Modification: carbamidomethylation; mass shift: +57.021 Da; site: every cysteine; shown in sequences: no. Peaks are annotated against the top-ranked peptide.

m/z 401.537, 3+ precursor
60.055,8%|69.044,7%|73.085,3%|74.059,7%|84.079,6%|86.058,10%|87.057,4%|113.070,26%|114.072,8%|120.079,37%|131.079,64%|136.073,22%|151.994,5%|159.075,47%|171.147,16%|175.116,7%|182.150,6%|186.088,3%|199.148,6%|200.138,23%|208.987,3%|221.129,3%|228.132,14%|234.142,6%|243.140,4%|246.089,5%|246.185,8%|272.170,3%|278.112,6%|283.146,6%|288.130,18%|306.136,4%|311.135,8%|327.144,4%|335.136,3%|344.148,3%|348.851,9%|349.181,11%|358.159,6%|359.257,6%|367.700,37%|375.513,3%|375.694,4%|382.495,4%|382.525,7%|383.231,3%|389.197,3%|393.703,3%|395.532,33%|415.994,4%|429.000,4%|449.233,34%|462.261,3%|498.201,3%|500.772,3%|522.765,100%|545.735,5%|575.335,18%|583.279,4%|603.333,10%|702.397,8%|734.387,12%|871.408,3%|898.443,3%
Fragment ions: {"74.06": "T immonium", "84.08": "K-NH3 immonium", "120.08": "F immonium", "131.08": "a2", "136.07": "Y immonium", "159.08": "b2", "175.12": "y1", "272.17": "y2", "278.11": "NY internal", "288.13": "b3-H2O", "311.14": "FY internal", "367.70": "y6^2+", "382.53": "y9^3+", "383.23": "y3-NH3", "395.53": "p-H2O^3+", "449.23": "y7^2+", "522.77": "y8^2+", "734.39": "y6"}
Call: GTFYGNYKPR
Match probability: 95%
Calculated monoisotopic mass: 1201.5880 Da | Intensity explained: 60% | Bond coverage: 6 of 9 | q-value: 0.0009 | Source protein: Alcohol dehydrogenase (L484_003520, W9S5B0) | Protein positions: 320-329

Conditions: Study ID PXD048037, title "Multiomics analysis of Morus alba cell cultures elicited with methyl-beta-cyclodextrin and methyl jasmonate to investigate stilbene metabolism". Derived from Morus alba. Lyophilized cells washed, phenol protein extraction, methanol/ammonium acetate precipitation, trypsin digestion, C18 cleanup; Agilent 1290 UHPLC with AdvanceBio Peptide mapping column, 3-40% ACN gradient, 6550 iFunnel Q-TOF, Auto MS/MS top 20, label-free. Sample conditions: material: suspension culture cells; extract: total protein, phenol extraction, tryptic digest. The protein sample was treated with trypsin for digestion. Recorded with CID fragmentation (instrument: 6550 iFunnel Q-TOF LC/MS).